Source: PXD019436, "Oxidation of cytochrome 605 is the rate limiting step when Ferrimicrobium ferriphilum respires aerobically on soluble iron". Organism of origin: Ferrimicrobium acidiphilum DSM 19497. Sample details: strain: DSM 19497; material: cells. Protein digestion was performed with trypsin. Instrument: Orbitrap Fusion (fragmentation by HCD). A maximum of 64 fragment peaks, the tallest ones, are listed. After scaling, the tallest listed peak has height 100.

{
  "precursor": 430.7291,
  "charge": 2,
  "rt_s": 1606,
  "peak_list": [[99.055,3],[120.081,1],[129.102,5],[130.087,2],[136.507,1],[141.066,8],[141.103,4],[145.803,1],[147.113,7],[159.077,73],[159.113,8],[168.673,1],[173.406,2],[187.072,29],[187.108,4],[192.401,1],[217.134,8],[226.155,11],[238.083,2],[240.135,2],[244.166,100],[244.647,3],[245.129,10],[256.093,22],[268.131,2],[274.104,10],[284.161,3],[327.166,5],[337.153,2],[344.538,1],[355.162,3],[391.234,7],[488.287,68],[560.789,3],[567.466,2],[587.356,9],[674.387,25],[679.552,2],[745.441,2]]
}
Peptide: DASVPFPK (confidence 99%)
Chemical formula: C40H61N9O12
Calculated monoisotopic mass: 859.4440 Da
Error: -0.4 ppm
Cleavages seen: 6 of 7
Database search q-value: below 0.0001
Source protein: 3-oxoacyl-[acyl-carrier-protein] reductase FabG (fabG1, A0A0D8FXX1)
Residues: 210-217
Measured neutral mass: 859.444 Da
Residues whose order the peaks leave open: D1-A2
Fragment annotation: 147.113 (y1), 244.166 (y2), 391.234 (y3), 488.287 (y4), 244.647 (y4^2+), 587.356 (y5), 674.387 (y6), 187.072 (b2), 274.104 (b3), 129.102 (y1-H2O), 130.087 (y1-NH3), 226.155 (y2-H2O), 256.093 (b3-H2O), 355.162 (b4-H2O), 159.077 (a2), 159.113 (internal-SV-CO), 187.108 (internal-SV), 217.134 (internal-PF-CO), 245.129 (internal-PF), 284.161 (internal-SVP), 120.081 (immonium F)